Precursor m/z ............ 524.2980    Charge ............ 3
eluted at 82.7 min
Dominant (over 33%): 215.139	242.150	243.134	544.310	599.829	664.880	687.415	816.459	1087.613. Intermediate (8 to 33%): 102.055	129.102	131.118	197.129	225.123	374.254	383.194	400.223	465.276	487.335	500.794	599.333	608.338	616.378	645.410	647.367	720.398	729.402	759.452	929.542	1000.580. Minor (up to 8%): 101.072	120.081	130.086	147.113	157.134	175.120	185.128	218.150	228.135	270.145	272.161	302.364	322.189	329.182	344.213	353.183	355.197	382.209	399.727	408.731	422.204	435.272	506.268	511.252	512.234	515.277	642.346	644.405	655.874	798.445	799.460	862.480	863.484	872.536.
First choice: LELQSALEAEIRAK 0.99
Chemical formula: C68H119N19O23 | Intensity explained: 83% | Backbone bonds with an ion: 13 of 13 | Precursor neutral mass: 1569.872 Da | Order not shown by the fragments: none
Interpreted peaks:
101.07 → Imm-Q
102.06 → Imm-E
129.10 → y1-18
130.09 → y1-17
147.11 → y1
157.13 → int(AL-28)
185.13 → int(AL)
215.14 → a2
218.15 → y2
225.12 → b2-18
242.15 → int(LQ)
243.13 → b2
272.16 → int(SAL)
329.18 → int(LQS)
344.21 → y6^2
374.25 → y3
399.73 → y7-18^2
400.22 → y7-17^2
408.73 → y7^2
465.28 → y8^2
487.34 → y4
500.79 → y9^2
544.31 → y10^2
599.33 → y11-18^2
599.83 → y11-17^2
608.34 → y11^2
616.38 → y5
642.35 → b6
655.87 → y12-18^2
664.88 → y12^2
687.42 → y6
720.40 → y13-18^2
729.40 → y13^2
798.45 → y7-18
816.46 → y7
929.54 → y8
1000.58 → y9
1087.61 → y10

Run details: The sample is from Homo sapiens. The digestion used trypsin. Fragmentation was done with HCD.